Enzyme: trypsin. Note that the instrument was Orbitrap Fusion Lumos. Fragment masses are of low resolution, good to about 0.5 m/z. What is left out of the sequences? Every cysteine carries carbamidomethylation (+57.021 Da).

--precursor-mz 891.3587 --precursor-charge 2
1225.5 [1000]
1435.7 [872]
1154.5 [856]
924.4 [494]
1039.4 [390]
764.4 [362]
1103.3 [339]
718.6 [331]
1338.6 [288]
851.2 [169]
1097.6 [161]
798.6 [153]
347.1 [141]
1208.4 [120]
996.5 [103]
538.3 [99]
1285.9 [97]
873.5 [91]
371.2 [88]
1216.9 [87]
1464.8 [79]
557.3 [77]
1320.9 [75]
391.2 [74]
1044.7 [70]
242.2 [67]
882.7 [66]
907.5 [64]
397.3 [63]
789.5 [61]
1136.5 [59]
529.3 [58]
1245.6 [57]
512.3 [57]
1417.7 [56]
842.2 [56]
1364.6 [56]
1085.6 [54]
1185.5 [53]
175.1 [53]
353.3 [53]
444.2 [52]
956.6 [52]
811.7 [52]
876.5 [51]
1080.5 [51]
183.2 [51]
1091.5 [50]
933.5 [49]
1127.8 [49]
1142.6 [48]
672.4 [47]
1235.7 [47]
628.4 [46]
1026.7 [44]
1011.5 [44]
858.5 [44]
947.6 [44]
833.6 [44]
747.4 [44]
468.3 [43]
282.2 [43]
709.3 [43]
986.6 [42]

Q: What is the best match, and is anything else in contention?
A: ADCPLADDCPEFSER (confidence 0.99)

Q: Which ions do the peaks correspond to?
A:
y(1)	175.1
y(3)	391.2
y(4)	538.3
y(6)	764.4
y(7)	924.4
y(8)	1039.4
y(9)	1154.5
y(10)	1225.5
y(11)	1338.6
y(12)	1435.7
y(12)(2+)	718.6
y(13)(2+)	798.6
b(3)	347.1
b(4)	444.2
b(5)	557.3
b(6)	628.4
y(6)-NH3	747.4
y(7)-NH3	907.5
y(9)-H2O	1136.5
y(10)-NH3	1208.4
y(12)-H2O	1417.7
a(5)	529.3

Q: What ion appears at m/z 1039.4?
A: The ion y(8) accounts for m/z 1039.4: the last 8 residues (DCPEFSER), charge 1+.